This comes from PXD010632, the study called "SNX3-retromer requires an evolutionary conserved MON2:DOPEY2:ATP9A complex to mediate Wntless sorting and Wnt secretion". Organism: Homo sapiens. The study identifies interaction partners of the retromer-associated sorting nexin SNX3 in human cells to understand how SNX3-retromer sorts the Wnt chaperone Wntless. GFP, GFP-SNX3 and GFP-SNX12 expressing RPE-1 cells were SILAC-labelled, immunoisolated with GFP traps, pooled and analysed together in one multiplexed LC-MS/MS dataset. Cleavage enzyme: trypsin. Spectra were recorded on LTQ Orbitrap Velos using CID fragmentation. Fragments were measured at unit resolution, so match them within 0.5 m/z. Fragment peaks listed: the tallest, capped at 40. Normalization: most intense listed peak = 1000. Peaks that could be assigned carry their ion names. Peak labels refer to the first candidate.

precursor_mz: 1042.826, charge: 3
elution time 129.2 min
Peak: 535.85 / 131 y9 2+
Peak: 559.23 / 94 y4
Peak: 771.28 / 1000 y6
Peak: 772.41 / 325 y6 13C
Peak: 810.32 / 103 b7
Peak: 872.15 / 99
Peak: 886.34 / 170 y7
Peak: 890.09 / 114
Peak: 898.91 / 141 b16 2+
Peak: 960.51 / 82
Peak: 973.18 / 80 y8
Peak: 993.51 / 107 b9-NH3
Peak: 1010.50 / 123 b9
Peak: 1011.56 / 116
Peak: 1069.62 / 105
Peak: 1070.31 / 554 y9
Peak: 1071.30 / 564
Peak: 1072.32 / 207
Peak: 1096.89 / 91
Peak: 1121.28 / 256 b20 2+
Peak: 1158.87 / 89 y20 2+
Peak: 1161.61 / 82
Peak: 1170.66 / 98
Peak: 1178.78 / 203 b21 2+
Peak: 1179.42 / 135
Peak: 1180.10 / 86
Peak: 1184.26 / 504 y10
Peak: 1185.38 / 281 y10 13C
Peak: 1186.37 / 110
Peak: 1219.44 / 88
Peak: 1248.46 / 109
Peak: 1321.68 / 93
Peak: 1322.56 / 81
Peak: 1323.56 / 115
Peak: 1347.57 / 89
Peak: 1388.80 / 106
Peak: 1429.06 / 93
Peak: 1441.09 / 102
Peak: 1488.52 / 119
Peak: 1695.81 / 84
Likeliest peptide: QQLVELVAEQADLEQTFNPSDPDC(cam)VDR(+10) 0.90
PTMs: carbamidomethylation on C24 and a heavy SILAC label on R27 | Calculated monoisotopic mass: 3125.4487 Da | Bonds covered: 9 of 26 | From protein: Apoptosis inhibitor 5 (API5, Q9BZZ5) | Organism: Homo sapiens